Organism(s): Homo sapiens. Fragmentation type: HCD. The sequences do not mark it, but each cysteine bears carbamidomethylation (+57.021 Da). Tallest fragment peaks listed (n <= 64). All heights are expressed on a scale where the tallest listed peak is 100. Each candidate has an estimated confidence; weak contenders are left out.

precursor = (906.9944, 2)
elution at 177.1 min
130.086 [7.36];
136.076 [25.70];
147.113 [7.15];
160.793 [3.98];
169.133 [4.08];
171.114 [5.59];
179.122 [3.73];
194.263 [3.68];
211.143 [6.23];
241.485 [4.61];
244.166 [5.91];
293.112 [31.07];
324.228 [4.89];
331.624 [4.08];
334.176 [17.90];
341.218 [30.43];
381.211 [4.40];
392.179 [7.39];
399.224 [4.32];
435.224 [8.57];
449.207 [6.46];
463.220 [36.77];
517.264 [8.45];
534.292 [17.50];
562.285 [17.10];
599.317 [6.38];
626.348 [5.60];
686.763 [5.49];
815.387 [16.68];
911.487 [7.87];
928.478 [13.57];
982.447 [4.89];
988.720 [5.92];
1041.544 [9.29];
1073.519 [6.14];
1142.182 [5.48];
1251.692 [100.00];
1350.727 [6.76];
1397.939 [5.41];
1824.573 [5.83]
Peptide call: GIYEVPIIITDSGNPPK (near certain)
Elemental formula: C83H133N19O26 | Bonds covered: 11 of 16 | Protein match: Cadherin-2 (CDH2, P19022)
Fragment ions: 130.086 is y1-NH3; 136.076 is Imm-Y; 147.113 is y1; 171.114 is b2; 211.143 is internal-PI; 244.166 is y2; 293.112 is internal-YE; 324.228 is internal-PII; 334.176 is b3; 341.218 is y3; 392.179 is internal-YEV; 435.224 is a4; 463.220 is b4; 534.292 is a5; 562.285 is b5; 599.317 is y6; 626.348 is y12 2+; 815.387 is y8; 928.478 is y9; 1041.544 is y10; 1251.692 is y12